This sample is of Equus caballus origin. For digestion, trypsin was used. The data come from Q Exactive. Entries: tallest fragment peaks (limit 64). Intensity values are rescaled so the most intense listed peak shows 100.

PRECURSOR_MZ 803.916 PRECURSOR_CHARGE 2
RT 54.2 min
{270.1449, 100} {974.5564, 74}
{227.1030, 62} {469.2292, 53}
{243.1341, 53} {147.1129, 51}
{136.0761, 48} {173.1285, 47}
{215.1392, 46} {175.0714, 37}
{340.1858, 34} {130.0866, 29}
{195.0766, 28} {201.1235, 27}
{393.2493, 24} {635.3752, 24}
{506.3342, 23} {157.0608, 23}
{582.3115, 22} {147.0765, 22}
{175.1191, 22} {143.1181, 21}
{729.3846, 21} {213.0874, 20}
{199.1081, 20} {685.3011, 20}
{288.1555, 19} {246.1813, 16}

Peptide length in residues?
14 amino acid residues.

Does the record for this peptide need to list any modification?
The answer is no.

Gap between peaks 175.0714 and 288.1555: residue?
A residue mass of 113.0841, that of leucine or isoleucine (L/I), matches the observed gap of 113.0841.

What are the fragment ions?
y1 147.1129
y2 246.1813
y3 393.2493
y4 506.3342
y5 635.3752
y8 974.5564
b2 175.0714
b3 288.1555
y1-NH3 130.0866
b2-H2O 157.0608
b3-H2O 270.1449
a2 147.0765
internal SI-CO 173.1285
internal PE-CO 199.1081
internal SI 201.1235
internal DP 213.0874
internal IE-CO 215.1392
internal PE 227.1030
internal IE 243.1341
internal PEI 340.1858
internal PEIE 469.2292
internal PEIEL 582.3115
internal PEIELF 729.3846

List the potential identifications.
1) SSIETDPEIELFVK 99%

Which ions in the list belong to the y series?
y1, y2, y3, y4, y5 and y8.